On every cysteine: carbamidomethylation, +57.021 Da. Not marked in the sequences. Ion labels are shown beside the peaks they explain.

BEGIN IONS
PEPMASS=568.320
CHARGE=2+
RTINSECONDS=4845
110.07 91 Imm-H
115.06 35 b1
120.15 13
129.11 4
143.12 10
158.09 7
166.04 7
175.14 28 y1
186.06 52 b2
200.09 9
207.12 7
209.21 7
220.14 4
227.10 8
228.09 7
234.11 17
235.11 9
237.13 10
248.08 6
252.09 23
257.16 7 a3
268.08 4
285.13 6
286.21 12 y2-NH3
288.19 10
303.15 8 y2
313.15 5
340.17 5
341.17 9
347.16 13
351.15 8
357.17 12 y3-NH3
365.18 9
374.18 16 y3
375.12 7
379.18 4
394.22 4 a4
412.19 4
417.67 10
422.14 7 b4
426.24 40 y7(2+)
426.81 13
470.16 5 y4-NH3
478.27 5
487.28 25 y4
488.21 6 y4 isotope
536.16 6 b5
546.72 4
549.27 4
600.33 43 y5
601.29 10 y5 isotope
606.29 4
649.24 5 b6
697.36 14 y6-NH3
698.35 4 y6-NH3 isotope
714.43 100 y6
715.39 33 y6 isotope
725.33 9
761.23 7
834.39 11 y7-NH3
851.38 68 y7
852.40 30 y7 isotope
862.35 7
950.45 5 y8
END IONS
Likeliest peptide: (carb)-AAVHNLLAQR
Est. probability: 0.90
Modified residues: carbamylation on the N-terminus | Molecular formula: C48H82N18O14 | Monoisotopic mass: 1134.6258 Da | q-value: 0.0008 | Precursor neutral mass: 1134.625 Da | Residues the ladder does not order: none

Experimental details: Sample organism: Escherichia coli. Experimental condition: material: cells. Proteolysis: trypsin. Data were collected on Orbitrap Fusion Lumos. MS2 resolution: low (0.5 m/z tolerance).